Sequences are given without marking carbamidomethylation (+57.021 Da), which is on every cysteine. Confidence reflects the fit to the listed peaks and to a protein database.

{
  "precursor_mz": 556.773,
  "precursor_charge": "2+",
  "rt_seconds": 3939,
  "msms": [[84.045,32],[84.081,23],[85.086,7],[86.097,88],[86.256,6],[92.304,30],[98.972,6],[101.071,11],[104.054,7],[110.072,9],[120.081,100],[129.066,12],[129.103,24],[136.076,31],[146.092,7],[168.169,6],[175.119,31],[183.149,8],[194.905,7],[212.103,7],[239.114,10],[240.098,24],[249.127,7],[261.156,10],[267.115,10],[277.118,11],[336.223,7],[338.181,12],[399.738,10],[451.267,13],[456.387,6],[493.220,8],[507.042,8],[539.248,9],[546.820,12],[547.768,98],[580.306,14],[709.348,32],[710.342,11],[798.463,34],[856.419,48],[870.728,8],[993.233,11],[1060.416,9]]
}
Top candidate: QQFEELYR
Estimated confidence: very strong
Alternatives: none found
Chemical formula: C50H73N13O16
Calculated mass: 1111.5298 Da
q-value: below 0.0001
From protein: Nucleoporin NUP188 (Nup188, Q6ZQH8)
Position in protein: 175-182
Species: Mus musculus
Neutral mass: 1111.531 Da
Order taken from the database: none
Explained peaks:
84.045  E-H2O immonium
86.097  L/I immonium
101.071  a1
120.081  F immonium
136.076  Y immonium
175.119  y1
239.114  b2-H2O
240.098  b2-NH3
277.118  internal FE
338.181  y2
451.267  y3
547.768  parent-H2O++
580.306  y4
709.348  y5
856.419  y6

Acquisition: The sample was obtained from Mus musculus. Sample conditions: strain: MC38; tumor type: colorectal cancer; extract: membrane-enriched fraction. The protease here was trypsin. The peptide ions were fragmented by HCD; the mass spectrometer was Q Exactive.